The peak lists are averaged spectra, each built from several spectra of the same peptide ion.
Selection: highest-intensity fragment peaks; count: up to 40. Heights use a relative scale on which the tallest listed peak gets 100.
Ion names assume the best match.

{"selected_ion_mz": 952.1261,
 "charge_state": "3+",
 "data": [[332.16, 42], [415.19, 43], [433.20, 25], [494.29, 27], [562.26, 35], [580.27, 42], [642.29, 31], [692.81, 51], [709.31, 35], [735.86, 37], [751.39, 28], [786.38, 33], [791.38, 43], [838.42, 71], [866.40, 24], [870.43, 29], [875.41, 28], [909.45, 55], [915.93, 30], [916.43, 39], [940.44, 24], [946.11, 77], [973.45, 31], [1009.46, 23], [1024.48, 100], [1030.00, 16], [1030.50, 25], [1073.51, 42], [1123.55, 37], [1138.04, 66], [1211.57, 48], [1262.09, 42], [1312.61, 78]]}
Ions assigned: 494.29 y4; 751.39 y6 +EQ; 838.42 y7 +S; 909.45 y8 +A; 1123.55 y10 +VD; 642.29 y11++ +C(cam); 692.81 y12++ +T; 1030.00 y18++; 1073.51 y19++ +S; 1138.04 y20++ +E; 1211.57 y21++ +F; 1262.09 y22++ +T; 1312.61 y23++ +T; 875.41 y23+++; 332.16 b3 +VMT; 433.20 b4 +T; 580.27 b5 +F; 709.31 b6 +E; 735.86 b13++; 786.38 b14++ +T; 866.40 b15++ +C(cam); 915.93 b16++ +V; 973.45 b17++ +D; 415.19 b4-H2O; 562.26 b5-H2O; 946.11 p-H2O+++; 916.43 b16++ 13C; 1030.50 y18++ 13C
Best hit: VMTTFESDLHLPVTC(cam)VDASEQFLSK
Probability correct: 0.99
Monoisotopic mass: 2853.3565 Da; Matched intensity: 84%; Bond coverage: 14 of 24

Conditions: Sample organism: Zea mays. Which fragmentation method? CID.